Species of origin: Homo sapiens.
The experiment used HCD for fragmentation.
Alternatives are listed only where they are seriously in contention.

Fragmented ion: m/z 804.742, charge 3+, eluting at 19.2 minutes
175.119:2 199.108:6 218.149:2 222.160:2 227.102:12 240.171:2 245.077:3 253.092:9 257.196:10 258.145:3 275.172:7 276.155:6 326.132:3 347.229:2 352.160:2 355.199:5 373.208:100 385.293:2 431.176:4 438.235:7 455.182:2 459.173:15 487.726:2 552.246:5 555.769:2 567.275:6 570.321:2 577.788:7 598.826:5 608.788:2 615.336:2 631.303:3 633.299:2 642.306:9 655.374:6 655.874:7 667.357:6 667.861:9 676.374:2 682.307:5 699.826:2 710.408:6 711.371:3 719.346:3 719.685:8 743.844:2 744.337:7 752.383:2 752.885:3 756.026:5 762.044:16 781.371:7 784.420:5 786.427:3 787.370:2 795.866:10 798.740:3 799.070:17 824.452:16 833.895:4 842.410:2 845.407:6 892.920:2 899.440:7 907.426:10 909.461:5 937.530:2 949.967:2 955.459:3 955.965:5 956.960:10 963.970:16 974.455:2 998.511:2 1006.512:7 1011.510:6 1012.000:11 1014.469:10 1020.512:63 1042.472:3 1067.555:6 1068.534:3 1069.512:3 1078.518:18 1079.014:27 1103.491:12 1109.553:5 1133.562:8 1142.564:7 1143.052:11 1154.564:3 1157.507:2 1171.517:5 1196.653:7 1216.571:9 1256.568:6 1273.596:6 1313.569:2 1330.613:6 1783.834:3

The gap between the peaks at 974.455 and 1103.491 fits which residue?
The peaks are 129.036 apart, matching glutamate (E) with residue mass 129.043.

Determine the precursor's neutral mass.
It is 2411.204 Da, since (m/z − 1.00728) × 3 gives that value.

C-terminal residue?
Lysine, i.e. K.

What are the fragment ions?
m/z 276.16: y2 +EK
m/z 373.21: y3 +P
m/z 570.32: y10++
m/z 1196.65: y11 +G
m/z 598.83: y11++
m/z 655.37: y12++ +I
m/z 784.42: y14++ +EE
m/z 899.44: y16++ +DD
m/z 956.96: y17++ +D
m/z 1014.47: y18++ +D
m/z 1078.52: y19++ +K
m/z 719.35: y19+++
m/z 1142.56: y20++ +K
m/z 762.04: y20+++
m/z 257.20: b2 +KK
m/z 385.29: b3 +K
m/z 845.41: b7
m/z 974.46: b8 +E
m/z 487.73: b8++
m/z 1103.49: b9 +E
m/z 552.25: b9++
m/z 1216.57: b10 +I
m/z 608.79: b10++
m/z 1273.60: b11 +G
m/z 1330.61: b12 +G
m/z 907.43: b16++
m/z 963.97: b17++ +L
m/z 1020.51: b18++ +I
m/z 1133.56: b20++ +PE
m/z 258.15: y2-H2O
m/z 355.20: y3-H2O
m/z 710.41: y6-H2O
m/z 711.37: y13-NH3++
m/z 1069.51: y19-H2O++
m/z 240.17: b2-NH3
m/z 1256.57: b11-NH3
m/z 833.90: b15-H2O++
m/z 955.46: b17-NH3++
m/z 1011.51: b18-H2O++
m/z 1012.00: b18-NH3++
m/z 798.74: p-H2O+++
m/z 799.07: p-NH3+++
m/z 199.11: PE-CO internal
m/z 227.10: PE internal
m/z 245.08: DE internal
m/z 655.87: y12++ iso1
m/z 955.97: b17-NH3++ iso1
m/z 1079.01: y19++ iso1

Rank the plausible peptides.
KKKDDDDEEIGGPKEELIPEK (99%)